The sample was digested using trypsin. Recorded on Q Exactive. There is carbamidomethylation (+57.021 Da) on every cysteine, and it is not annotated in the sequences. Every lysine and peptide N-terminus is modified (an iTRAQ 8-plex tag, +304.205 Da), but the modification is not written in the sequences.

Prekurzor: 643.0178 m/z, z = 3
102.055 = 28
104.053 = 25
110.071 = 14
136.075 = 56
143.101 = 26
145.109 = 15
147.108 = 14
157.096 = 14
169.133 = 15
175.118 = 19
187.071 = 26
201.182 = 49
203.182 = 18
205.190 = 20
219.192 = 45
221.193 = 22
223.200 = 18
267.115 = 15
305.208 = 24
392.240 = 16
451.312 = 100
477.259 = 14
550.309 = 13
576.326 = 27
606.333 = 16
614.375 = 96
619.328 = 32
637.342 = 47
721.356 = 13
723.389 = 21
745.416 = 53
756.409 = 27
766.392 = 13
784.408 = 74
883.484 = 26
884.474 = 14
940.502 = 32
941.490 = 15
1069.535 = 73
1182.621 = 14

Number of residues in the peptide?
Length: 12 residues.

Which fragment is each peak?
451.312: y(1), 614.375: y(2), 745.416: y(3), 392.240: b(1), 550.309: b(3), 637.342: b(4), 784.408: b(5), 883.484: b(6), 940.502: b(7), 1069.535: b(8), 1182.621: b(9), 619.328: b(4)-H2O, 766.392: b(5)-H2O, 756.409: a(5), 157.096: internal-VG, 187.071: internal-GE, 102.055: immonium E, 104.053: immonium M, 136.075: immonium Y, 305.208: tag ion

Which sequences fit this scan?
{"STGSFVGELMYK": "very strong"}